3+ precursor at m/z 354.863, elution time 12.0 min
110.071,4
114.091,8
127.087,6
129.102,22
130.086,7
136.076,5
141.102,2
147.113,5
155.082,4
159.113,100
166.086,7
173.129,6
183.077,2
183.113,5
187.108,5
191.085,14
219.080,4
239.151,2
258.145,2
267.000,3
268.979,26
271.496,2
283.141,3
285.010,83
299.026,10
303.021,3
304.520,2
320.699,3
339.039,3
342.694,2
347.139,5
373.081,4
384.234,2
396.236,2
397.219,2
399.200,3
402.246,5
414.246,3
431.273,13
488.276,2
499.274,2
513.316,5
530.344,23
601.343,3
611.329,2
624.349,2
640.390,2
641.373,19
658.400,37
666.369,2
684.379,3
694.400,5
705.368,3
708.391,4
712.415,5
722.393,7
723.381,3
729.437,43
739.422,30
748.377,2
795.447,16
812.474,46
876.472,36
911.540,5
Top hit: SVM[Oxidation]AQVRQK 99%
Modified residues: oxidation on M3
Calculated monoisotopic mass: 1061.5652 Da
Intensity explained: 58%
Bond coverage: 7 of 8
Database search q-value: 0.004
Protein: Enhancer of mRNA-decapping protein 4 (EDC4, Q6P2E9)
Position in protein: 1360-1368
Order taken from the database: R7-Q8
Assigned peaks:
129.10 → y1-H2O
130.09 → y1-NH3
147.11 → y1
159.11 → a2
187.11 → b2
191.09 → M[Oxidation]A-CO internal
219.08 → M[Oxidation]A internal
258.15 → y2-NH3
347.14 → M[Oxidation]AQ internal
384.23 → QVR internal
414.25 → y3-NH3
431.27 → y3
488.28 → y8++
513.32 → y4-NH3
530.34 → y4
641.37 → y5-NH3
658.40 → y5
712.42 → y6-NH3
729.44 → y6
812.47 → y7-CH4SO
876.47 → y7
911.54 → y8-CH4SO

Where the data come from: Taxonomy: Homo sapiens. The sample: material: primary tumor tissue (colon); clinical group: colorectal adenocarcinoma; extract: HLA class I peptides (W6/32 immunoprecipitation). These are peptides measured without any protease digest. The measurements were made on Orbitrap Ascend.